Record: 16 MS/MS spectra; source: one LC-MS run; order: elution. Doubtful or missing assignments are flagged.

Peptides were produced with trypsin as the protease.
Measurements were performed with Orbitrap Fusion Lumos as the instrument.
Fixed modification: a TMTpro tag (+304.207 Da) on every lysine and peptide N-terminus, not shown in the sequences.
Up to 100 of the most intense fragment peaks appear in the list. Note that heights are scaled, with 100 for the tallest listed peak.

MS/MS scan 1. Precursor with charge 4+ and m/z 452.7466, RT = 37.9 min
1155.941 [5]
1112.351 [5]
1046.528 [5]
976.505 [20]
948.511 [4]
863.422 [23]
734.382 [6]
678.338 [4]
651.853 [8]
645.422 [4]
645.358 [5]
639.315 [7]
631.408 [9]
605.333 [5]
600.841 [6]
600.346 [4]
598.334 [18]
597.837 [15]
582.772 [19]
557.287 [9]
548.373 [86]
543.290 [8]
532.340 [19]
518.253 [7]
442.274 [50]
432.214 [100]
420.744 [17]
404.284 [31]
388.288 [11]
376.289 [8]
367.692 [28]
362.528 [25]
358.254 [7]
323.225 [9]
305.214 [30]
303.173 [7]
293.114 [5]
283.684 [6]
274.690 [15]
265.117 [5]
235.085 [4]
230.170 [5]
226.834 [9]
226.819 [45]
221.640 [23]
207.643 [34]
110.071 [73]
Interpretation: HYEEIHM(+15.99)PK
Chance of being right: 0.98
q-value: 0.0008
Explained peaks: 548.373: y(2); 274.690: y(2)++; 442.274: b(1); 221.640: b(1)++; 605.333: b(2); 303.173: b(2)++; 734.382: b(3); 367.692: b(3)++; 863.422: b(4); 432.214: b(4)++; 976.505: b(5); 557.287: b(6)++; 631.408: y(3)-CH4SO; 948.511: a(5); 265.117: internal-YE-CO; 293.114: internal-YE; 110.071: imm H; 305.214: whole tag

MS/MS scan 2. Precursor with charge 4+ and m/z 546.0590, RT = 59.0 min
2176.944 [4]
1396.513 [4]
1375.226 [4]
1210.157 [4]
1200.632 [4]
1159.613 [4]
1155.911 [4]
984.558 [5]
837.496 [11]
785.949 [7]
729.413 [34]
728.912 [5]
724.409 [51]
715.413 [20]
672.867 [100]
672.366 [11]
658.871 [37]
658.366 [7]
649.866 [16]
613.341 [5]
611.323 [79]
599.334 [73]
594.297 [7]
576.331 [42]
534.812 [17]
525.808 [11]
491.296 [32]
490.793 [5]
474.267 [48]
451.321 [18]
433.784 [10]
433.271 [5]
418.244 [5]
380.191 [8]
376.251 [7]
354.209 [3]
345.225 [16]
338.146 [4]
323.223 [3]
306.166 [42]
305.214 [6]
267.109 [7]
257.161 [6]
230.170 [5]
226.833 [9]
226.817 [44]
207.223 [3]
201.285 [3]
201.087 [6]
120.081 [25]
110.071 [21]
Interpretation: EKDST(+27.99)FIIHEAVR
Chance of being right: 0.80
Other candidates: EKDS(+27.99)TFIIHEAVR (prob. 0.10)
These differ only in where the modification sits.
Protein's organism: Bdellovibrio bacteriovorus
Explained peaks (best match): 345.225: y(3); 474.267: y(4); 611.323: y(5); 306.166: y(5)++; 724.409: y(6); 837.496: y(7); 984.558: y(8); 1200.632: y(10); 433.784: b(2)++; 491.296: b(3)++; 534.812: b(4)++; 599.334: b(5)++; 672.867: b(6)++; 729.413: b(7)++; 785.949: b(8)++; 257.161: y(2)-NH3; 594.297: y(5)-NH3; 525.808: b(4)-H2O++; 201.087: internal-EA; 267.109: internal-HE; 338.146: internal-HEA; 380.191: internal-IHE; 110.071: imm H; 120.081: imm F; 305.214: whole tag

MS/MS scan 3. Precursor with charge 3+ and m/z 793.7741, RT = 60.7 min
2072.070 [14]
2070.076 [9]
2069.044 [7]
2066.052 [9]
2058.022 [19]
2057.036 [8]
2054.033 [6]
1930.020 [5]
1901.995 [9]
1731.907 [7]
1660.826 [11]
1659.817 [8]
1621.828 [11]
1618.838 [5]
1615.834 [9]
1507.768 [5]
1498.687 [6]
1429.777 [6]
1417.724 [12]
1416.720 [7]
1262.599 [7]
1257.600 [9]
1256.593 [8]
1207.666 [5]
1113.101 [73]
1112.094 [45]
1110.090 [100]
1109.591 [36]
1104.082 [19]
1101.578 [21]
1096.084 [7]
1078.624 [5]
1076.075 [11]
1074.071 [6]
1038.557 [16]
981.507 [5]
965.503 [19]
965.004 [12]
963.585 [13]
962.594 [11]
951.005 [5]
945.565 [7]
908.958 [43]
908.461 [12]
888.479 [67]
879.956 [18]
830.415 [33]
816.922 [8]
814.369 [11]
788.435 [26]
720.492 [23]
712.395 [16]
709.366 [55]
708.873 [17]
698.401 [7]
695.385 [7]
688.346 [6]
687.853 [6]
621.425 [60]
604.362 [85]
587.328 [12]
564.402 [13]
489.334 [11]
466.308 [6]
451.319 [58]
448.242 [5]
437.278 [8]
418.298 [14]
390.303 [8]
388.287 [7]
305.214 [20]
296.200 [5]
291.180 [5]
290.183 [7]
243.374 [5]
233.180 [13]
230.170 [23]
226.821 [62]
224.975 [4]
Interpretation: LADLRGQN(+0.98)EDQNVGIK
Chance of being right: 0.65
Other candidates: LADLRGQ(+0.98)NEDQNVGIK (prob. 0.25)
These differ only in where the modification sits.
Explained peaks (best match): 451.319: y(1); 564.402: y(2); 621.425: y(3); 720.492: y(4); 962.594: y(6); 888.479: y(13)++; 981.507: y(15)++; 418.298: b(1); 489.334: b(2); 604.362: b(3); 437.278: b(5)++; 587.328: b(8)++; 1417.724: b(10); 709.366: b(10)++; 1659.817: b(12); 830.415: b(12)++; 879.956: b(13)++; 908.461: b(14)++; 965.004: b(15)++; 945.565: y(6)-NH3; 390.303: a(1); 305.214: whole tag; 965.503: b(15)++ 13C; 1660.826: b(12) 13C

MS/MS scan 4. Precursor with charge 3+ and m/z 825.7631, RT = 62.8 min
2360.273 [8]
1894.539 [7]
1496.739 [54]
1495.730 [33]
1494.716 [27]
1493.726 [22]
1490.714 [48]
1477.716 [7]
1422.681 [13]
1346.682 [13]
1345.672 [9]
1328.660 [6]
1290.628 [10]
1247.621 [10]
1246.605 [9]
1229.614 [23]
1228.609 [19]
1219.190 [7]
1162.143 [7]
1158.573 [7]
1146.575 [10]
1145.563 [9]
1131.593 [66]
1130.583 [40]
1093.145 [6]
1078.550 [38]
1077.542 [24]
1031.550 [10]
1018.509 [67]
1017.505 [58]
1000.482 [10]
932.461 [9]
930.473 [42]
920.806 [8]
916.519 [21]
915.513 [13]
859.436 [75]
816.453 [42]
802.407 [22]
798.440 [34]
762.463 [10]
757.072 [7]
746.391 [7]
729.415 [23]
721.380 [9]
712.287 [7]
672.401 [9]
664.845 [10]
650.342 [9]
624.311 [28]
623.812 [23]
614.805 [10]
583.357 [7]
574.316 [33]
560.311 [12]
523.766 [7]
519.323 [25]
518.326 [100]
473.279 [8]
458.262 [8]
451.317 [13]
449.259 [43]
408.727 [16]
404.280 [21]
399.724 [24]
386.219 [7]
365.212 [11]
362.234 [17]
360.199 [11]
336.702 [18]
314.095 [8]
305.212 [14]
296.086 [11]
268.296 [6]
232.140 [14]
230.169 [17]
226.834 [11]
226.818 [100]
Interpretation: VNPGGSVS(+27.99)DTVISAGGGQSLQGR
Chance of being right: 0.85
Other candidates: other (prob. 0.15)
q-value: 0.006
Explained peaks: 232.140: y(2); 360.199: y(3); 473.279: y(4); 560.311: y(5); 802.407: y(8); 859.436: y(9); 930.473: y(10); 1017.505: y(11); 1130.583: y(12); 404.280: b(1); 518.326: b(2); 672.401: b(4); 729.415: b(5); 816.453: b(6); 915.513: b(7); 1145.563: b(9); 1246.605: b(10); 1345.672: b(11); 1000.482: y(11)-NH3; 798.440: b(6)-H2O; 1228.609: b(10)-H2O; 1229.614: b(10)-NH3; 1328.660: b(11)-NH3; 305.212: whole tag; 1018.509: y(11) 13C; 1146.575: b(9) 13C; 1346.682: b(11) 13C

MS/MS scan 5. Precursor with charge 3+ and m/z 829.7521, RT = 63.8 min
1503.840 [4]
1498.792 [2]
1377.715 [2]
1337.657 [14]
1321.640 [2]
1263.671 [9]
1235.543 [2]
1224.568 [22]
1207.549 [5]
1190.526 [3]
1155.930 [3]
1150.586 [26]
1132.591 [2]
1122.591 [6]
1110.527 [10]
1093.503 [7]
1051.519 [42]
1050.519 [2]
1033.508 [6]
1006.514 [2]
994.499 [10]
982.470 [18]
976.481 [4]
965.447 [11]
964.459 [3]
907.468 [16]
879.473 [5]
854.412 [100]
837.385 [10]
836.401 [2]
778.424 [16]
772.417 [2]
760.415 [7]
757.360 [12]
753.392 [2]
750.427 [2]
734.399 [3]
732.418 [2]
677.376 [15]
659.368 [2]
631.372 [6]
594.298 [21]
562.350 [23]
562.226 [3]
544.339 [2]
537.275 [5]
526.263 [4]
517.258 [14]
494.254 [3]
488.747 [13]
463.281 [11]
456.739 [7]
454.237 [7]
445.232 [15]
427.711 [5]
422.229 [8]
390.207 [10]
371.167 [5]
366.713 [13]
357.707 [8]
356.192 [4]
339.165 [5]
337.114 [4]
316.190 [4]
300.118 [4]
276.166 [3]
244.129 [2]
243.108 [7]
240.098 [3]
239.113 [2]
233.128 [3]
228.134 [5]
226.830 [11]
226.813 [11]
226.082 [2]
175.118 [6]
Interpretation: GTVS(+27.99)TESGVLNQQPYGFNTR
Chance of being right: 0.85
Other candidates: other (prob. 0.15)
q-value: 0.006
Explained peaks: 175.118: y(1); 276.166: y(2); 390.207: y(3); 537.275: y(4); 594.298: y(5); 757.360: y(6); 854.412: y(7); 427.711: y(7)++; 982.470: y(8); 1110.527: y(9); 1224.568: y(10); 1337.657: y(11); 463.281: b(2); 562.350: b(3); 677.376: b(4); 778.424: b(5); 907.468: b(6); 994.499: b(7); 1051.519: b(8); 1150.586: b(9); 1263.671: b(10); 1377.715: b(11); 836.401: y(7)-H2O; 837.385: y(7)-NH3; 964.459: y(8)-H2O; 965.447: y(8)-NH3; 1093.503: y(9)-NH3; 1207.549: y(10)-NH3; 544.339: b(3)-H2O; 659.368: b(4)-H2O; 760.415: b(5)-H2O; 976.481: b(7)-H2O; 1033.508: b(8)-H2O; 750.427: a(5); 879.473: a(6); 1122.591: a(9); 228.134: internal-LN; 243.108: internal-NQ; 244.129: internal-SGV; 356.192: internal-LNQ; 371.167: internal-NQQ

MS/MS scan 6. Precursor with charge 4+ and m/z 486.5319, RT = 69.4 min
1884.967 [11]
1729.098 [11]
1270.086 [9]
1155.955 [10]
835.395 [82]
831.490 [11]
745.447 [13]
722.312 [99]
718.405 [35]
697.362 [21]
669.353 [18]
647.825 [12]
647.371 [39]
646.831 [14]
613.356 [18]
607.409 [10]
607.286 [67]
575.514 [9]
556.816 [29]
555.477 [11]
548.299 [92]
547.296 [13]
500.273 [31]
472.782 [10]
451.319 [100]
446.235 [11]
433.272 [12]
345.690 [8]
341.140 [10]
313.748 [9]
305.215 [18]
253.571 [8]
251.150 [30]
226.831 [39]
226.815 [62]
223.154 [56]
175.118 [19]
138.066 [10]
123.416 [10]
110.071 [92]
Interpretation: GADVALIGTPDGVK with a sodium ion in place of a proton (+21.982 Da); the site is not settled
Chance of being right: 0.90
Explained peaks: 451.319: y(1); 607.409: y(3); 500.273: y(7)++; 556.816: y(8)++; 613.356: y(9)++; 433.272: b(2); 548.299: b(3); 647.371: b(4); 718.405: b(5); 831.490: b(6); 305.215: whole tag

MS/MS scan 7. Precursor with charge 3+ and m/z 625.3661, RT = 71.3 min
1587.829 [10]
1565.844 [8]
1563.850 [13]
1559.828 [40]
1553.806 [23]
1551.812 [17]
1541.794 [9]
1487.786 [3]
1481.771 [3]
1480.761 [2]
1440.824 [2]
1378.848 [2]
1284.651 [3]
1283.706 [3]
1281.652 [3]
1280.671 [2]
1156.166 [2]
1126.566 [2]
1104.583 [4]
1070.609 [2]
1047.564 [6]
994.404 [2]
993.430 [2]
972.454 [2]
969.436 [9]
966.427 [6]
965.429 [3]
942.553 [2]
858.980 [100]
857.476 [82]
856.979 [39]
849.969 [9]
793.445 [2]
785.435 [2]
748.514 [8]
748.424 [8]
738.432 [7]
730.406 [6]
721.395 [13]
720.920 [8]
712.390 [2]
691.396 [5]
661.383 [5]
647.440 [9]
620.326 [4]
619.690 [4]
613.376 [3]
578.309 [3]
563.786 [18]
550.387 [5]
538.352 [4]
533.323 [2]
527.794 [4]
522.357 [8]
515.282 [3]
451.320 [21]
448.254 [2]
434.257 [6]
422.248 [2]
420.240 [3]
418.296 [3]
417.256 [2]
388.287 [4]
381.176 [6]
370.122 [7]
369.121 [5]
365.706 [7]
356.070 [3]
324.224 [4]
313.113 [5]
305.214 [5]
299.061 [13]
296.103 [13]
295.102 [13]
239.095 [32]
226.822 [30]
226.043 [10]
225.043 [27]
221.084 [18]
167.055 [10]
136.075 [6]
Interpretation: ESGIIQGDLIAK and a sodium ion in place of a proton (+21.982 Da), position not fixed by the fragments
Chance of being right: 0.40
Other candidates: other (prob. 0.60)
Explained peaks: 451.320: y(1); 522.357: y(2); 748.514: y(4); 942.553: y(6); 1070.609: y(7); 1440.824: y(11); 720.920: y(11)++; 434.257: b(1); 578.309: b(3); 691.396: b(4); 1126.566: b(8); 619.690: prec-NH3+++; 305.214: whole tag

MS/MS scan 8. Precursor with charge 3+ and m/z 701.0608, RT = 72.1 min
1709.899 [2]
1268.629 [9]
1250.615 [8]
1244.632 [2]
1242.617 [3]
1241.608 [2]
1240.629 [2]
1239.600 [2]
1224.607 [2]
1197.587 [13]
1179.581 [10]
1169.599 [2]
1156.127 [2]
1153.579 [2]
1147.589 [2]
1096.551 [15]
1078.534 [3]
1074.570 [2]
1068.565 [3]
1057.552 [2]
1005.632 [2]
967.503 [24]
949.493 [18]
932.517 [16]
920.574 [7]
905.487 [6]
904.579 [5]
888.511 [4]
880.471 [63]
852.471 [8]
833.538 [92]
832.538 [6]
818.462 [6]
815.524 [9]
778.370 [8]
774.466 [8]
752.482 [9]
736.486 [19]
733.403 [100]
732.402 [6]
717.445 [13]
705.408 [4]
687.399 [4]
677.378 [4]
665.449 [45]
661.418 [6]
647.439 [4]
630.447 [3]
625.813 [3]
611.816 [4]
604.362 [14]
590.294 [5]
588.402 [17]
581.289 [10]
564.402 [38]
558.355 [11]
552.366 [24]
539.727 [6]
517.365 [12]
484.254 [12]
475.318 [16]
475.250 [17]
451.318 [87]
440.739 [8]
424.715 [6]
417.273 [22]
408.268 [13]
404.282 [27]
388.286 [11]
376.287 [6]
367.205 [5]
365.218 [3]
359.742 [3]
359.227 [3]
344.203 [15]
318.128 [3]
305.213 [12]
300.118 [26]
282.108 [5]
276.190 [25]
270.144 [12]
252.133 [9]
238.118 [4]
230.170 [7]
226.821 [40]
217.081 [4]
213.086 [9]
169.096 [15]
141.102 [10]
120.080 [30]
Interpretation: VAT(+27.99)EFSETAPATLK
Chance of being right: 0.90
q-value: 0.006
Explained peaks: 451.318: y(1); 564.402: y(2); 665.449: y(3); 736.486: y(4); 833.538: y(5); 417.273: y(5)++; 904.579: y(6); 1005.632: y(7); 404.282: b(1); 475.318: b(2); 604.362: b(3); 733.403: b(4); 880.471: b(5); 967.503: b(6); 1096.551: b(7); 1197.587: b(8); 1268.629: b(9); 647.439: y(3)-H2O; 359.742: y(4)-H2O++; 815.524: y(5)-H2O; 408.268: y(5)-H2O++; 949.493: b(6)-H2O; 1078.534: b(7)-H2O; 1179.581: b(8)-H2O; 1250.615: b(9)-H2O; 376.287: a(1); 705.408: a(4); 852.471: a(5); 1169.599: a(8); 1240.629: a(9); 141.102: internal-AP-CO; 169.096: internal-AP; 217.081: internal-SE; 252.133: internal-TAP-H2O; 270.144: internal-TAP; 300.118: internal-SET-H2O; 318.128: internal-SET; 120.080: imm F; 305.213: whole tag

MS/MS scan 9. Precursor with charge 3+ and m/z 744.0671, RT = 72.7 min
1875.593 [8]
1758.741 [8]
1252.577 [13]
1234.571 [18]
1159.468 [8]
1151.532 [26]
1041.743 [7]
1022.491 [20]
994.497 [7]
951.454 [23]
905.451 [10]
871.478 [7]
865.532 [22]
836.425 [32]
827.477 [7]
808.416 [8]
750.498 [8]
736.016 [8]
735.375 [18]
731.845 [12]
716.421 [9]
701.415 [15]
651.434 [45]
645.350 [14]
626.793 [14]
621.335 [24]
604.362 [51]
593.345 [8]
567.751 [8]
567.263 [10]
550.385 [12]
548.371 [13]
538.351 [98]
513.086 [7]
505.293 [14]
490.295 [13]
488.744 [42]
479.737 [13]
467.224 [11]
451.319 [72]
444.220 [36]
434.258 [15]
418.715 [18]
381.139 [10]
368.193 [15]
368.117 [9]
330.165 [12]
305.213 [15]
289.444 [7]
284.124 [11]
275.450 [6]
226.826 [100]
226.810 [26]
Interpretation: GQMNTS(+27.99)AETIDVLSK
Chance of being right: 0.90
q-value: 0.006; Protein's organism: Bdellovibrio bacteriovorus
Explained peaks: 451.319: y(1); 538.351: y(2); 651.434: y(3); 750.498: y(4); 865.532: y(5); 490.295: b(2); 621.335: b(3); 735.375: b(4); 836.425: b(5); 951.454: b(6); 1022.491: b(7); 1151.532: b(8); 1252.577: b(9); 1234.571: b(9)-H2O; 593.345: a(3); 994.497: a(7); 330.165: internal-TID; 305.213: whole tag

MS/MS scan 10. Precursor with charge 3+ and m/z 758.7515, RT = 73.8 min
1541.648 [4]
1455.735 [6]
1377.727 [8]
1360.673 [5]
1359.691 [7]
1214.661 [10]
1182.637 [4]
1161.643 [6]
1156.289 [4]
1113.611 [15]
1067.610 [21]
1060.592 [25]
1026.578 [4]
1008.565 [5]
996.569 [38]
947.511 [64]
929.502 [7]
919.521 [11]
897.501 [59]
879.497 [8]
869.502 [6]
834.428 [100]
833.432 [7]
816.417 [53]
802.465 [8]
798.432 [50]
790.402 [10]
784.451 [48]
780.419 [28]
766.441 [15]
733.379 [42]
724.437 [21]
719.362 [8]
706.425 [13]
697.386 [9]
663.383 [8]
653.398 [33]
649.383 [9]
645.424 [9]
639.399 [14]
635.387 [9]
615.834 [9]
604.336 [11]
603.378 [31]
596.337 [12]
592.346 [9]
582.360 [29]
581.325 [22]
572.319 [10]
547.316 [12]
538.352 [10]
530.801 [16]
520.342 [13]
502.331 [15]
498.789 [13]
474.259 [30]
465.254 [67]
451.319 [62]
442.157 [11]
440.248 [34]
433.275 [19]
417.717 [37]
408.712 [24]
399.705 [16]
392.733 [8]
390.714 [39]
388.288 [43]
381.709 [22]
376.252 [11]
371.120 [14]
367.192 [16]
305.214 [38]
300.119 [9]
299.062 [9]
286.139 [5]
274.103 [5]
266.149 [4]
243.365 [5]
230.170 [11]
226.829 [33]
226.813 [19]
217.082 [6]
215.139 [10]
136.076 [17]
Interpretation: AGNGETILTSELYTS(-18.01)K
Chance of being right: 0.55
Other candidates: AGNGETILTSELYT(-18.01)SK (prob. 0.20); other (prob. 0.25)
These differ only in where the modification sits.
Explained peaks (best match): 451.319: y(1); 520.342: y(2); 784.451: y(4); 392.733: y(4)++; 1026.578: y(6); 1113.611: y(7); 1214.661: y(8); 376.252: b(1); 433.275: b(2); 547.316: b(3); 604.336: b(4); 733.379: b(5); 834.428: b(6); 947.511: b(7); 1060.592: b(8); 1161.643: b(9); 1377.727: b(11); 502.331: y(2)-H2O; 603.378: y(3)-H2O; 766.441: y(4)-H2O; 1008.565: y(6)-H2O; 816.417: b(6)-H2O; 929.502: b(7)-H2O; 919.521: a(7); 136.076: imm Y; 305.214: whole tag

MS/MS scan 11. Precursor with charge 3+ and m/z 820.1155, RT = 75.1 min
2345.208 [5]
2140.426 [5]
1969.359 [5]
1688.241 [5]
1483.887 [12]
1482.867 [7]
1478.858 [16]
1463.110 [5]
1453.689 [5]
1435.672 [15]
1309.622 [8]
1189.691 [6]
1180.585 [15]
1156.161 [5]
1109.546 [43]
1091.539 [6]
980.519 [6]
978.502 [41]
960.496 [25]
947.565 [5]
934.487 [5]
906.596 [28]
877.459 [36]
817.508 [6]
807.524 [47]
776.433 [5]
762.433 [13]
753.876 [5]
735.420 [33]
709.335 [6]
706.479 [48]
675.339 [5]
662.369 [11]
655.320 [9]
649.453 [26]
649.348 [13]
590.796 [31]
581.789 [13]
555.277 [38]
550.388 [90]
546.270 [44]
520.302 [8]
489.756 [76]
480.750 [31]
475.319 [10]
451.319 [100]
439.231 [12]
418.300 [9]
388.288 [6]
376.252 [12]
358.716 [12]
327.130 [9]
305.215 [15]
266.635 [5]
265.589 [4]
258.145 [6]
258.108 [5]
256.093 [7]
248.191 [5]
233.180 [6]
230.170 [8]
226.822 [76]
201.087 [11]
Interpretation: SQT(+27.99)LDTMAEGSVVTGVVK
Chance of being right: 0.75
Other candidates: S(+27.99)QTLDTMAEGSVVTGVVK (prob. 0.10)
These differ only in where the modification sits.
Protein's organism: Bdellovibrio bacteriovorus
Explained peaks (best match): 451.319: y(1); 550.388: y(2); 649.453: y(3); 706.479: y(4); 807.524: y(5); 906.596: y(6); 520.302: b(2); 649.348: b(3); 762.433: b(4); 877.459: b(5); 978.502: b(6); 1109.546: b(7); 1180.585: b(8); 1309.622: b(9); 1453.689: b(11); 960.496: b(6)-H2O; 1091.539: b(7)-H2O; 1435.672: b(11)-H2O; 201.087: internal-AE; 258.108: internal-QT(+27.99); 258.145: internal-VTG; 305.215: whole tag

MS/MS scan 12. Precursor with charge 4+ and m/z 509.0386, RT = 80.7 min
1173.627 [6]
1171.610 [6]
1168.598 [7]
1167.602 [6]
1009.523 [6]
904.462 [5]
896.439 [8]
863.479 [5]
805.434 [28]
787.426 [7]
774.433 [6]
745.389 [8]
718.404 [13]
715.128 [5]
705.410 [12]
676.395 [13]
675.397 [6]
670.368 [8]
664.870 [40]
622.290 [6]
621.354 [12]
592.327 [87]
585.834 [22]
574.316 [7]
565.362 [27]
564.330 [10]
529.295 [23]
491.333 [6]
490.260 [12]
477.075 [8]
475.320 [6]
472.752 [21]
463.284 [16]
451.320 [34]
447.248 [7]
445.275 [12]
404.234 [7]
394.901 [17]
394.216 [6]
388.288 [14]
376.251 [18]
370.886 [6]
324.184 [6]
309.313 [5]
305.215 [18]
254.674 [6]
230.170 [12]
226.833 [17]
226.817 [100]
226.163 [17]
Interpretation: ASEISALIVEEGGK + a sodium ion in place of a proton (+21.982 Da) (site open)
Chance of being right: 0.90
Explained peaks: 451.320: y(1); 226.163: y(1)++; 254.674: y(2)++; 565.362: y(3); 472.752: y(6)++; 529.295: y(7)++; 585.834: y(8)++; 621.354: y(9)++; 664.870: y(10)++; 376.251: b(1); 463.284: b(2); 592.327: b(3); 705.410: b(4); 863.479: b(6); 676.395: y(4)-H2O; 445.275: b(2)-H2O; 574.316: b(3)-H2O; 774.433: b(5)-H2O; 564.330: a(3); 305.215: whole tag

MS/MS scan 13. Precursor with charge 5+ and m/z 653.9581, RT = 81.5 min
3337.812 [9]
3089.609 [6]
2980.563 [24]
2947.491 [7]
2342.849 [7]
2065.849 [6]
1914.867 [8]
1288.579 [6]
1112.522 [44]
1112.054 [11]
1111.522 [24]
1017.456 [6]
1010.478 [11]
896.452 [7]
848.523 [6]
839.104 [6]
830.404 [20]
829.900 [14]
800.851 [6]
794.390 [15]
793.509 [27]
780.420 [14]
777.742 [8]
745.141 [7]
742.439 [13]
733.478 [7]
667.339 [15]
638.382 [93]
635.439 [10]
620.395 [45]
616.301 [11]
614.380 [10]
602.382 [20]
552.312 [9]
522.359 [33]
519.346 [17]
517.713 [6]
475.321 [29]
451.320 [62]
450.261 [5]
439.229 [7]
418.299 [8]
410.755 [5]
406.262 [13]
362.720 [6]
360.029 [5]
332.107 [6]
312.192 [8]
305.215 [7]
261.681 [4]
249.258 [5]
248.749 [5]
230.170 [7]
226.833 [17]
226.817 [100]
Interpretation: TLTIADNGVGM(+15.99)NRDDVIDHLGTIAK picked at isotope +2
Chance of being right: 0.65
Other candidates: TLTIADNGVGMNRDDVIDH(+15.99)LGTIAK picked at isotope +2 (prob. 0.10); TLTISDNGVGMTRDEVIDHLGTIAK picked at isotope +1 (prob. 0.10)
Explained peaks (best match): 451.320: y(1); 522.359: y(2); 261.681: y(2)++; 635.439: y(3); 793.509: y(5); 406.262: b(1); 519.346: b(2); 620.395: b(3); 733.478: b(4); 602.382: b(3)-H2O; 305.215: whole tag

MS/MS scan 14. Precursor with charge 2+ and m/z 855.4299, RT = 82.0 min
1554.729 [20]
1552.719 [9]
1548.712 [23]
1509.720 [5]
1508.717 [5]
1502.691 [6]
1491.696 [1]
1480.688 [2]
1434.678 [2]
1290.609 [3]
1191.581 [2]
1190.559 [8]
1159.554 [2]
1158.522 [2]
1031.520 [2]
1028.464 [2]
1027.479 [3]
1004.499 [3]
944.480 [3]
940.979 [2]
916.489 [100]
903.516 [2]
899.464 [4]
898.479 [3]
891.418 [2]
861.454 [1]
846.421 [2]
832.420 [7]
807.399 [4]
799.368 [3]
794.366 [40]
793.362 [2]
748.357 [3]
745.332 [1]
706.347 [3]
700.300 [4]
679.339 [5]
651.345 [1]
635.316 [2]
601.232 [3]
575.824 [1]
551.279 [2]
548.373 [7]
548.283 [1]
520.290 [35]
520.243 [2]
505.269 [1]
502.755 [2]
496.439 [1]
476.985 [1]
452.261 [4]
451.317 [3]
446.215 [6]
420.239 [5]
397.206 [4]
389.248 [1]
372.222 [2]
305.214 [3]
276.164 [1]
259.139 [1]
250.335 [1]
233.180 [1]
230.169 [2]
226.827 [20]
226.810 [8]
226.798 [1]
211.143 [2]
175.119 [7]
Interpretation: S(+27.99)MQDPIADMLTR
Chance of being right: 0.90
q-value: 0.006
Explained peaks: 175.119: y(1); 276.164: y(2); 389.248: y(3); 520.290: y(4); 635.316: y(5); 706.347: y(6); 916.489: y(8); 1031.520: y(9); 1290.609: y(11); 420.239: b(1); 551.279: b(2); 679.339: b(3); 794.366: b(4); 891.418: b(5); 1004.499: b(6); 1190.559: b(8); 1434.678: b(10); 259.139: y(2)-NH3; 372.222: y(3)-NH3; 898.479: y(8)-H2O; 899.464: y(8)-NH3; 651.345: a(3); 846.421: prec-H2O++; 211.143: internal-PI; 397.206: internal-DPIA; 305.214: whole tag

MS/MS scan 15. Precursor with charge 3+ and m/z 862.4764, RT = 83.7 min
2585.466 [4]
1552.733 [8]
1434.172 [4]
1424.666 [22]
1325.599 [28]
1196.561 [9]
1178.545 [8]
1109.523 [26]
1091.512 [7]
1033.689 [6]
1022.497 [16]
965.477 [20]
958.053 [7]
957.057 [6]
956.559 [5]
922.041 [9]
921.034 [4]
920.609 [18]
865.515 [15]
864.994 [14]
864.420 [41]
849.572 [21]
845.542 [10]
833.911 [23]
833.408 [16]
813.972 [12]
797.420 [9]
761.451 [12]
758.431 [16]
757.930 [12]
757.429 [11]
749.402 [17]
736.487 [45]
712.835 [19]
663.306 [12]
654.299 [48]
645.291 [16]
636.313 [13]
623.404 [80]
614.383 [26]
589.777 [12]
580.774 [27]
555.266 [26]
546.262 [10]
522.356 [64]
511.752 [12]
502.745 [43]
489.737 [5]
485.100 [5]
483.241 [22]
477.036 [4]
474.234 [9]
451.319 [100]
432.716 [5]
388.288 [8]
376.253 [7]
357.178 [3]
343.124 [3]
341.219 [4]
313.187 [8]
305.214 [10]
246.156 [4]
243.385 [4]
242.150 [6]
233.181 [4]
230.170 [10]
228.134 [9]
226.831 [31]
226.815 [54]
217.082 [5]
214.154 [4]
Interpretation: TS(+27.99)DLDTGSSEVQIALLTAK
Chance of being right: 0.55
Other candidates: T(+27.99)SDLDTGSSEVQIALLTAK (prob. 0.30)
These differ only in where the modification sits.
Protein's organism: Bdellovibrio bacteriovorus
Explained peaks (best match): 451.319: y(1); 522.356: y(2); 623.404: y(3); 736.487: y(4); 849.572: y(5); 920.609: y(6); 1033.689: y(7); 636.313: b(3); 749.402: b(4); 864.420: b(5); 965.477: b(6); 1022.497: b(7); 1109.523: b(8); 1196.561: b(9); 1325.599: b(10); 1424.666: b(11); 1552.733: b(12); 1091.512: b(8)-H2O; 1178.545: b(9)-H2O; 214.154: internal-QI-CO; 217.082: internal-DT; 228.134: internal-VQ; 242.150: internal-QI; 313.187: internal-QIA; 341.219: internal-VQI; 357.178: internal-EVQ; 305.214: whole tag

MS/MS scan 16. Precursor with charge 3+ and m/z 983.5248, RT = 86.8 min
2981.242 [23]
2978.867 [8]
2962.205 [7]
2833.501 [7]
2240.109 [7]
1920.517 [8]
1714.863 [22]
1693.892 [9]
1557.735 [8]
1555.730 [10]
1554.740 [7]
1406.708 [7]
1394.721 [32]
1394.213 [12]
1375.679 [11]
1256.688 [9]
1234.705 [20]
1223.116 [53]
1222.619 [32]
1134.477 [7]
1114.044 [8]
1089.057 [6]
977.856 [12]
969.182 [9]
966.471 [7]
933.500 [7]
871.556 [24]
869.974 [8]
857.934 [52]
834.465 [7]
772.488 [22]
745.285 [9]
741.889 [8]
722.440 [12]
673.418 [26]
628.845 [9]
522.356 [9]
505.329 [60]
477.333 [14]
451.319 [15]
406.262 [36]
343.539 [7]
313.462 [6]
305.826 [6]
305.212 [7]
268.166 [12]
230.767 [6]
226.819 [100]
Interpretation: TVPAVVFTDPEIAAAGMTEAEAK, carrying a sodium ion in place of a proton (+21.982 Da) at an undetermined site
Chance of being right: 0.40
Other candidates: other (prob. 0.60)
Explained peaks: 451.319: y(1); 522.356: y(2); 722.440: y(4); 1714.863: y(14); 857.934: y(14)++; 1222.619: y(21)++; 406.262: b(1); 505.329: b(2); 673.418: b(4); 772.488: b(5); 871.556: b(6); 1234.705: b(9); 477.333: a(2); 977.856: prec-NH3+++; 268.166: internal-VPA; 305.212: whole tag; 1223.116: y(21)++ 13C